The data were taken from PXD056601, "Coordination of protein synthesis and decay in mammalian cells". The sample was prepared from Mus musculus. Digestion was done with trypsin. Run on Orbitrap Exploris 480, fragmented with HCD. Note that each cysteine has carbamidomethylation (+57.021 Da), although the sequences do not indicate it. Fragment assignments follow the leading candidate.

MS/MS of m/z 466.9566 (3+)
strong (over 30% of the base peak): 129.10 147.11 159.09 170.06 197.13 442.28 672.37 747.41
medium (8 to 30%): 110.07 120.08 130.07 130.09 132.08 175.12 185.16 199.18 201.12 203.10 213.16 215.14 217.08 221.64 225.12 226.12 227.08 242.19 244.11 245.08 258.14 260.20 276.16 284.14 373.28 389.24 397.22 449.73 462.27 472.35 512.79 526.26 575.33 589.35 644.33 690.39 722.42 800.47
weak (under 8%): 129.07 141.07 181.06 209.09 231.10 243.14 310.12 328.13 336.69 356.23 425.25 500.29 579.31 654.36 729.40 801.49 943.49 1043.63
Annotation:
* 147.11 = y1+ +K
* 260.20 = y2+ +I
* 373.28 = y3+ +L
* 472.35 = y4+ +V
* 1043.63 = y9+
* 356.23 = b3+ +LNK
* 129.10 = y1-H2O+
* 130.09 = y1-NH3+
* 242.19 = y2-H2O+
Rank 1: LNKLEDTIVLIK
Conf.: very likely
Mass error: -1.0 ppm; Taxon: Mus musculus